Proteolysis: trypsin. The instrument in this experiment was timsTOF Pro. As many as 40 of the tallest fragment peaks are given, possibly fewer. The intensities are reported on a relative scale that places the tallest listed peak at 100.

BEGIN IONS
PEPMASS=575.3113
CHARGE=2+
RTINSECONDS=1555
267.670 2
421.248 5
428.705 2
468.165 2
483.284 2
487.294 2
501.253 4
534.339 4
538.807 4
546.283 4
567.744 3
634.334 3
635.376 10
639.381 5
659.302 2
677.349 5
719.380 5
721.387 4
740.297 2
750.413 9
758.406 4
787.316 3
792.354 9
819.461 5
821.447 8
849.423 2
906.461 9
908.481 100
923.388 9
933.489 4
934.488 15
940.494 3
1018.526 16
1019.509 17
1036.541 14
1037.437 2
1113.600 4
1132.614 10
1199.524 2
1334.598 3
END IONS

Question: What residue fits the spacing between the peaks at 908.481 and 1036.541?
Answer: That is a gap of 128.060, so it matches glutamine (Q) (residue mass 128.059).

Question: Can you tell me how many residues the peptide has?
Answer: It has 10 residues.

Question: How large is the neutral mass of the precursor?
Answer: 1148.608 Da. Working: subtract the proton mass 1.00728 from the m/z, then multiply by 2.

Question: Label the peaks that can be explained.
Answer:
534.339	y4
750.413	y6 +DT
821.447	y7 +A
908.481	y8 +S
1036.541	y9 +Q
1018.526	y9-H2O
1019.509	y9-NH3

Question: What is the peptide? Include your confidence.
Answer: IQSADTLFVR [99%]

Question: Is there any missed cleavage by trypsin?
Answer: None were missed.

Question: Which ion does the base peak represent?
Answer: The annotation at m/z 908.481 is y8, which stands for the last 8 residues (SADTLFVR), charge 1+.

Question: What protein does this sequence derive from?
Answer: Probable endonuclease LCL3 (PDIGIT_LOCUS14342, A0A9W4XR30), residues 328 to 337.